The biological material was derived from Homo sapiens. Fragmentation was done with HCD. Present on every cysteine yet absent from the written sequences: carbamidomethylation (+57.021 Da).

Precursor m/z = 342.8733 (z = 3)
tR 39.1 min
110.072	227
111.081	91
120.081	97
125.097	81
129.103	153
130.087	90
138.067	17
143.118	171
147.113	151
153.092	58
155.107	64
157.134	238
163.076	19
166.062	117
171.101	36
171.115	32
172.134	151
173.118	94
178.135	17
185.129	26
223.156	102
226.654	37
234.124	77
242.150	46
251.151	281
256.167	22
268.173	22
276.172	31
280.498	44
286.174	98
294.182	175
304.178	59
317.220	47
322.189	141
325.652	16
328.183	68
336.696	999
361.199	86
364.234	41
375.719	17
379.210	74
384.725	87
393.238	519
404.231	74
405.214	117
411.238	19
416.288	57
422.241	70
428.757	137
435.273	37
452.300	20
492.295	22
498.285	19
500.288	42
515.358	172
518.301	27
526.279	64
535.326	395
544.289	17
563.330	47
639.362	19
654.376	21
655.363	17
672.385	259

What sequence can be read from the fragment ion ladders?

For precursor m/z 342.8733 and charge 3+: neutral mass 1025.598 Da.

y ladder as read from the C-terminus, with water plus a proton (19.018) as the base:
y1 147.113: +128.095 = K
y2 294.182: +147.069 = F
y3 422.241: +128.059 = Q
y4 535.326: +113.085 = L/I
y5 672.385: +137.059 = H
Delta mass, final y ion to intact peptide (MH+): 354.22 = an open gap

b series, reading in from the N-terminus, initial value a proton (1.007):
b(n) 171.115: +170.108 = a gap, perhaps A + V, or G + L/I
b(n) 242.150: +71.035 = A
b(n) 492.295: +250.145 = a gap, perhaps H + L/I

The complement of y 672.385 lies 113.08 from b 242.150: L/I

Sequence with mass gaps: [170.108 Da]ALHLQFK. Mass does not tell L from I, so L stands for either.

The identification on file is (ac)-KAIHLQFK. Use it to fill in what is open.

(ac)-K weighs 170.106, for the gap of 170.108.
The whole peptide comes to 1025.602 Da, against 1025.598 measured.

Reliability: highly likely
Peak annotations: y5++ = 336.696, y6++ = 393.238, y4 = 535.326, int(IH) = 251.151, y5 = 672.385, int(AI-CO) = 157.134, immonium H = 110.072, y2 = 294.182, a1 = 143.118, y1-H2O = 129.103, y1 = 147.113, int(AIH) = 322.189, y7++ = 428.757, y3-NH3 = 405.214, int(IH-CO) = 223.156, y7+++ = 286.174, immonium F = 120.081, y1-NH3 = 130.087, y6-NH3++ = 384.725, int(HLQ) = 379.210, y3-H2O = 404.231, y3 = 422.241, y5-NH3++ = 328.183, int(HLQF) = 526.279, b2 = 242.150, int(IHL) = 364.234, int(AIHL) = 435.273, b1 = 171.115, y2-H2O = 276.172, y4-NH3 = 518.301, int(AI) = 185.129, b4 = 492.295, y5-NH3 = 655.363